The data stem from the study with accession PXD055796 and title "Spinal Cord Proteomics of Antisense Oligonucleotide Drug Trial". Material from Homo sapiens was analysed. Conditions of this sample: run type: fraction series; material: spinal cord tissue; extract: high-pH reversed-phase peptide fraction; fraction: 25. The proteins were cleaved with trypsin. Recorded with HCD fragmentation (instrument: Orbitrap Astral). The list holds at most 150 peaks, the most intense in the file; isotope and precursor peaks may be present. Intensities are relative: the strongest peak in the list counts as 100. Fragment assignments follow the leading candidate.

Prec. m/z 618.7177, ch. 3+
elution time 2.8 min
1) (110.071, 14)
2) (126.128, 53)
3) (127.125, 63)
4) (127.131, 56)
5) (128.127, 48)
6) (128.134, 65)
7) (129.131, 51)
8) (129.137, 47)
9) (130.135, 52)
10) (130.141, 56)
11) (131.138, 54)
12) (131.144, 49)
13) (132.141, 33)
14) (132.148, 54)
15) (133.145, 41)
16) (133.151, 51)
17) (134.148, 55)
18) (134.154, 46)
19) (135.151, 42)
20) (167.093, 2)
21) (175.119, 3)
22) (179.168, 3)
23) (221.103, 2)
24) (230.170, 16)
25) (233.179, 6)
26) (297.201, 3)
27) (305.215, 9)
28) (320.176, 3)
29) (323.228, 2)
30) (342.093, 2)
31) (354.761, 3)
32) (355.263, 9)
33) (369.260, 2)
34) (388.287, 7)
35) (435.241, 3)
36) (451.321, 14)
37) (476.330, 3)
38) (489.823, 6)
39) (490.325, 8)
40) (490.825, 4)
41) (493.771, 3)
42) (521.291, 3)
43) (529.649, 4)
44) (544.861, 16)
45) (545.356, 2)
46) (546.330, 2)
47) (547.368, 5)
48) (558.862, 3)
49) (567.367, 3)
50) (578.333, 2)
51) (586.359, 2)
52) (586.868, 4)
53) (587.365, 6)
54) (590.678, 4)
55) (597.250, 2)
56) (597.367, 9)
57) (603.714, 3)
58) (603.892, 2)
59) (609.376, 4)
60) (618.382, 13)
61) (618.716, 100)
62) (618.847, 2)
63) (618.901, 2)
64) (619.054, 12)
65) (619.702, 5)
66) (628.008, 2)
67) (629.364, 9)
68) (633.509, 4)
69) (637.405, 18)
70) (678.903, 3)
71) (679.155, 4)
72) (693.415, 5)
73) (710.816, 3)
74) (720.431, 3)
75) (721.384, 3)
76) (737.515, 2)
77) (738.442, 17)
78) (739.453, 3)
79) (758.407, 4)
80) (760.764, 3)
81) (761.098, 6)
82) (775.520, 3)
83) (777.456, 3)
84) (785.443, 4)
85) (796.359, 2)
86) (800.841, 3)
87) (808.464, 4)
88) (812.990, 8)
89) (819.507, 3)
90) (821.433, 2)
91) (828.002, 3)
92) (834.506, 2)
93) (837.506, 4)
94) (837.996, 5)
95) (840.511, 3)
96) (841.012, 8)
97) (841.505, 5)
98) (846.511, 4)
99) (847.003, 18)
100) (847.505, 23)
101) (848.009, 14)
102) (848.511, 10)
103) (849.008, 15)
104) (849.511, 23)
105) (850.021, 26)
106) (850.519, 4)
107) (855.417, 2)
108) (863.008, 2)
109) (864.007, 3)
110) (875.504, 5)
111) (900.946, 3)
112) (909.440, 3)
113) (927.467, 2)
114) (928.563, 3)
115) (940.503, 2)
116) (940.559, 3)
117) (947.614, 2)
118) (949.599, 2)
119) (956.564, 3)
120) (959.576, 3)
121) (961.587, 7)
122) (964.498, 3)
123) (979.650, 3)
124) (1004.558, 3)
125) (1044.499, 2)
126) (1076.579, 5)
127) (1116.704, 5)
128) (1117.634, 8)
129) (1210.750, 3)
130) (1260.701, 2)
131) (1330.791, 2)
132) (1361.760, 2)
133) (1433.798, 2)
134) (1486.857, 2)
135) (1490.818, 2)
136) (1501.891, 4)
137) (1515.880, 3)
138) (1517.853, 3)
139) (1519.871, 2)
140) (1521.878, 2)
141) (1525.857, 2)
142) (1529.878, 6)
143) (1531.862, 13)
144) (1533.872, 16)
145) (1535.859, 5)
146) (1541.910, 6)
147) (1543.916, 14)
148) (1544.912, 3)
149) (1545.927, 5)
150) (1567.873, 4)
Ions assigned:
mz,ion
451.32,y1+ +K[+304.2071]
637.41,y2+ +W
738.44,y3+ +T
875.50,y4+ +H
1004.56,y5+ +E
1117.63,y6+ +L
737.52,b1+ +[+304.2071]-K[+304.2071]
369.26,b1++
979.65,b3+ +LE
490.33,b3++
1116.70,b4+ +H
558.86,b4++
609.38,b5++ +T
720.43,y3-H2O+
493.77,y5-H2O++
693.42,b6-H2O++
618.72,parent+++
110.07,imm H
305.22,whole tag
126.13,tag reporter
127.13,tag reporter
127.13,tag reporter
128.13,tag reporter
128.13,tag reporter
129.13,tag reporter
129.14,tag reporter
130.14,tag reporter
130.14,tag reporter
131.14,tag reporter
131.14,tag reporter
132.14,tag reporter
132.15,tag reporter
133.15,tag reporter
133.15,tag reporter
134.15,tag reporter
134.15,tag reporter
135.15,tag reporter
490.83,b3++ iso1
619.05,parent+++ iso1
Ranking:
  [+304.2071]-K[+304.2071]LEHTWK[+304.2071]	99%
Mods: a TMTpro tag on the N-terminus, a TMTpro tag on K1 and a TMTpro tag on K7
Calculated mass: 1853.1345 Da
Mass error: -1.7 ppm
Matched intensity: 67%
Backbone bonds with an ion: 6 of 6
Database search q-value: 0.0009
Stretches of unproven order: none